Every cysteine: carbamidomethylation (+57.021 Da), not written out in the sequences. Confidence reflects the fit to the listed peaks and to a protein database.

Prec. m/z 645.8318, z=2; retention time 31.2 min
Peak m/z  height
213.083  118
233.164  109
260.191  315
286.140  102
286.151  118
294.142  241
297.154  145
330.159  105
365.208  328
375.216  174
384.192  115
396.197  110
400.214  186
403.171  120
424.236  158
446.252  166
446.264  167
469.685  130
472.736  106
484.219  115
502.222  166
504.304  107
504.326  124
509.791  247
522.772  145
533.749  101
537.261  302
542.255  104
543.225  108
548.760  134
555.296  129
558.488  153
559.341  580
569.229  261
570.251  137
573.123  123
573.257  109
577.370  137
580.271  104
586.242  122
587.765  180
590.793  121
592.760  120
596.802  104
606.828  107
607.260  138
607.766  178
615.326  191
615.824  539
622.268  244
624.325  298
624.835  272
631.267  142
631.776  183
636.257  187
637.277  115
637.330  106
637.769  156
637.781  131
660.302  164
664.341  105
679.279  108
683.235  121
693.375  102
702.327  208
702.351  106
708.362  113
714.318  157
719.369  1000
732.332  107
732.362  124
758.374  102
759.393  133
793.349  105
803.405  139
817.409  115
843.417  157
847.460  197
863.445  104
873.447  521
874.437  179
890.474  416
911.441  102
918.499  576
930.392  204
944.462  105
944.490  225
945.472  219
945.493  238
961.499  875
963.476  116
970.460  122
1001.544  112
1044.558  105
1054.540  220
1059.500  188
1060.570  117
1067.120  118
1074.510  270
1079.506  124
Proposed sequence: ETVAK(carb)CIADLK (90%)
PTMs: carbamylation on K5; Chemical formula: C54H95N15O19S; Calculated monoisotopic mass: 1289.6649 Da; Explained intensity: 30%; Bonds covered: 8 of 10
Matched peaks: 213.083 b2-H2O, 260.191 y2, 330.159 b3, 375.216 y3, 403.171 int. AK(carb)C, 446.264 y4, 472.736 y8-NH3++, 559.341 y5, 637.330 p-NH3++, 702.351 y6-NH3, 714.318 b6-H2O, 719.369 y6, 732.332 b6, 873.447 y7-NH3, 890.474 y7, 944.490 y8-NH3, 945.493 y8-NH3 13C, 961.499 y8, 1060.570 y9

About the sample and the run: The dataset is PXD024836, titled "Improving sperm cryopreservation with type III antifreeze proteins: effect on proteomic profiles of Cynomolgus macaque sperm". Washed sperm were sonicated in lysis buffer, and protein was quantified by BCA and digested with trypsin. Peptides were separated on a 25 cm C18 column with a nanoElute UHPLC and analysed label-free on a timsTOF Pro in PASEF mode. Sample details: organism: Macaca fascicularis; material: sperm. The proteins were cleaved with trypsin. Instrument | timsTOF Pro.